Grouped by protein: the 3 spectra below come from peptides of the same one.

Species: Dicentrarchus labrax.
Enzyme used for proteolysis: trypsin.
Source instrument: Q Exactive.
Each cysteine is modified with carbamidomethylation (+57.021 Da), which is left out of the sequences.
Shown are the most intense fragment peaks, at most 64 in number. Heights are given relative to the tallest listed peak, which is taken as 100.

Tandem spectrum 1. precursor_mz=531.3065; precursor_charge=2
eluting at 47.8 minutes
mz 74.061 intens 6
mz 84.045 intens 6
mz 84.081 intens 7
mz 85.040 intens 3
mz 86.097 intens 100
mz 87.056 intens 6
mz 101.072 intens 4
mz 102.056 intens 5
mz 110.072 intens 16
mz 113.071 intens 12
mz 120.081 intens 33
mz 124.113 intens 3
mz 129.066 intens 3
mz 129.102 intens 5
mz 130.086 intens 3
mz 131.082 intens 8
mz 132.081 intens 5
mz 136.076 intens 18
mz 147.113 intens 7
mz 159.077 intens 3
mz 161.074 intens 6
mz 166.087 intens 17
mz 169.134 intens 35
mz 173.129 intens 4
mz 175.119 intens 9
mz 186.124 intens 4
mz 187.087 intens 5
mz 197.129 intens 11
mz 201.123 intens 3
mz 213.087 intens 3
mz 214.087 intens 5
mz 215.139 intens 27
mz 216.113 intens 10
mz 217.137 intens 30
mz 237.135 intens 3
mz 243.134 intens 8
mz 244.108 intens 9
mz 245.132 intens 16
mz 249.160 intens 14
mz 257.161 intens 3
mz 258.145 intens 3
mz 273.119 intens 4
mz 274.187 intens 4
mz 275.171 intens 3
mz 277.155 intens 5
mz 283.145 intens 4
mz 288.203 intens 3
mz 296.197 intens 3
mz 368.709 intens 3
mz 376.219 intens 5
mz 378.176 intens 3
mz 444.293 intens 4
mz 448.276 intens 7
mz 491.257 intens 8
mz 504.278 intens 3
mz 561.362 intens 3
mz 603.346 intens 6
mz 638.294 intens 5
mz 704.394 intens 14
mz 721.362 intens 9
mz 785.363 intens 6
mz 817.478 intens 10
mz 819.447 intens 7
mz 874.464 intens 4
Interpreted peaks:
| m/z | ion |
|---|---|
| 147.11 | y1 +K |
| 275.17 | y2 +Q |
| 376.22 | y3 +T |
| 504.28 | y4 +Q |
| 603.35 | y5 +V |
| 704.39 | y6 +T |
| 817.48 | y7 +I |
| 245.13 | b2 +LM |
| 129.10 | y1-H2O |
| 130.09 | y1-NH3 |
| 257.16 | y2-H2O |
| 258.15 | y2-NH3 |
| 217.14 | a2 |
| 74.06 | imm T |
| 84.05 | imm Q-NH3 |
| 84.08 | imm K-NH3 |
| 86.10 | imm L/I |
| 101.07 | imm Q |
Likeliest peptide: LMITVQTQK - 0.99

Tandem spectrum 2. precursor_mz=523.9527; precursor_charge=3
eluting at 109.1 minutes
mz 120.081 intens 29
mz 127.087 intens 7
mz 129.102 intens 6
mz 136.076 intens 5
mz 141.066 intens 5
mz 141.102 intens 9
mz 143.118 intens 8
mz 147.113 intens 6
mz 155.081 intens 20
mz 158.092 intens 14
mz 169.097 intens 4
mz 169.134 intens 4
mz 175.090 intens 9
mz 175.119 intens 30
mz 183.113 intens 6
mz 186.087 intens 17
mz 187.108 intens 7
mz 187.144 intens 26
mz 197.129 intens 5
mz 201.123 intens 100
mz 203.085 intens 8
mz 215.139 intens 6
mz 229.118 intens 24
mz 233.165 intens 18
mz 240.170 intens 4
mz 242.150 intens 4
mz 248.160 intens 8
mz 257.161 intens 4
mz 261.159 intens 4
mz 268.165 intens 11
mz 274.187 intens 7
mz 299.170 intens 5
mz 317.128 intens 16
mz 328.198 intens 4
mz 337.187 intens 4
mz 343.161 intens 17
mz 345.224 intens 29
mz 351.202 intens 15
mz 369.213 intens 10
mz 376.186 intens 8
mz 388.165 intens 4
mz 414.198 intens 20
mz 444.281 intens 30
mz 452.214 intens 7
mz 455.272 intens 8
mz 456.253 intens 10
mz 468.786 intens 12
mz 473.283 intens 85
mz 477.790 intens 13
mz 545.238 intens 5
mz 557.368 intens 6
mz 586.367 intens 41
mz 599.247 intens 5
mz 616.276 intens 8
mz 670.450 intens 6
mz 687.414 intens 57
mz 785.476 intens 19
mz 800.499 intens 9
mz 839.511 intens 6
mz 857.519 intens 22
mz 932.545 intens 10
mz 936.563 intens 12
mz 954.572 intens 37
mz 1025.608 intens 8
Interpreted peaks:
| m/z | ion |
|---|---|
| 175.12 | y1 +R |
| 274.19 | y2 +V |
| 345.22 | y3 +A |
| 473.28 | y4 +Q |
| 586.37 | y5 +I |
| 687.41 | y6 +T |
| 800.50 | y7 +L |
| 857.52 | y8 +G |
| 954.57 | y9 +P |
| 477.79 | y9++ |
| 1025.61 | y10 +A |
| 229.12 | b2 +DL |
| 343.16 | b3 +N |
| 414.20 | b4 +A |
| 545.24 | b5 +M |
| 616.28 | b6 +A |
| 158.09 | y1-NH3 |
| 257.16 | y2-NH3 |
| 328.20 | y3-NH3 |
| 455.27 | y4-H2O |
| 456.25 | y4-NH3 |
| 839.51 | y8-H2O |
| 936.56 | y9-H2O |
| 468.79 | y9-H2O++ |
| 599.25 | b6-NH3 |
| 201.12 | a2 |
| 127.09 | internal PG-CO |
| 141.10 | internal AP-CO |
| 155.08 | internal PG |
| 169.10 | internal AP |
| 175.09 | internal AM-CO |
| 186.09 | internal NA |
| 187.14 | internal LT-CO |
| 197.13 | internal LT-H2O |
| 203.09 | internal AM |
| 215.14 | internal LT |
| 242.15 | internal IQ |
| 268.17 | internal PGL |
| 299.17 | internal LNA |
| 317.13 | internal NAM |
| 369.21 | internal PGLT |
| 388.17 | internal NAMA |
Likeliest peptide: DLNAMAPGLTIQAVR - 0.99

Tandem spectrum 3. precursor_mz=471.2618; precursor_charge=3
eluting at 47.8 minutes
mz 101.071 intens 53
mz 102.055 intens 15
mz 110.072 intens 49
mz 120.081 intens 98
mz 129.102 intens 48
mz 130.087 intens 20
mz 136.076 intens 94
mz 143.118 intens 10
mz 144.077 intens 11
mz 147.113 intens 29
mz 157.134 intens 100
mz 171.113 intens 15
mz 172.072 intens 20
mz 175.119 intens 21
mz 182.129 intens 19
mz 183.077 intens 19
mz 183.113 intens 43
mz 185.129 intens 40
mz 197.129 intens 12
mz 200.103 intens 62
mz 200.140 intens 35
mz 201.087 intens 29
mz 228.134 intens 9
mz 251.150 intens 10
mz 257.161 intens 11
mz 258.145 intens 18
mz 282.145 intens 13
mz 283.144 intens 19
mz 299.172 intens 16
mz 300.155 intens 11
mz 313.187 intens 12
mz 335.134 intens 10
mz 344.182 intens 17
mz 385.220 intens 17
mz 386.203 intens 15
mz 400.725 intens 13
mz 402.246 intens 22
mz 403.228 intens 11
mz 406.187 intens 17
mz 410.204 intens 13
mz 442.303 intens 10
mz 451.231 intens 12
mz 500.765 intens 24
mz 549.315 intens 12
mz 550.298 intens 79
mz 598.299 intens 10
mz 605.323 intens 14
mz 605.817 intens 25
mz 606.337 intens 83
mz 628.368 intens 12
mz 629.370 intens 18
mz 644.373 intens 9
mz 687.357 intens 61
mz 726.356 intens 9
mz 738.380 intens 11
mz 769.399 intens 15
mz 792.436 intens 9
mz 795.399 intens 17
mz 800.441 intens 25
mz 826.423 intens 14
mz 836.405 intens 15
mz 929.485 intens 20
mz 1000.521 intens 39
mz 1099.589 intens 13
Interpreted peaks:
| m/z | ion |
|---|---|
| 147.11 | y1 +K |
| 403.23 | y3 +QQ |
| 550.30 | y4 +F |
| 687.36 | y5 +H |
| 344.18 | y5++ |
| 800.44 | y6 +I |
| 400.73 | y6++ |
| 929.49 | y7 +E |
| 1000.52 | y8 +A |
| 500.77 | y8++ |
| 1099.59 | y9 +V |
| 185.13 | b2 +LA |
| 313.19 | b3 +Q |
| 129.10 | y1-H2O |
| 130.09 | y1-NH3 |
| 257.16 | y2-H2O |
| 258.15 | y2-NH3 |
| 385.22 | y3-H2O |
| 386.20 | y3-NH3 |
| 605.32 | y10-H2O++ |
| 605.82 | y10-NH3++ |
| 157.13 | a2 |
| 143.12 | internal VA-CO |
| 171.11 | internal VA |
| 183.08 | internal AE-H2O |
| 200.10 | internal AQ |
| 200.14 | internal QV-CO |
| 201.09 | internal AE |
| 228.13 | internal QV |
| 251.15 | internal IH |
| 282.15 | internal VAE-H2O |
| 299.17 | internal AQV |
| 300.16 | internal VAE |
| 451.23 | internal AEIH |
| 101.07 | imm Q |
| 102.06 | imm E |
| 110.07 | imm H |
| 120.08 | imm F |
Likeliest peptide: LAQVAEIHFQQK - 0.99

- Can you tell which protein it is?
  Erlin-1 (erlin1, A0A8C4DJ37).

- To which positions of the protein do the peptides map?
  DLNAMAPGLTIQAVR (157-171), LMITVQTQK (195-203), LAQVAEIHFQQK (223-234).

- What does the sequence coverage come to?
  Coverage: 36 of 406 residues, 9%.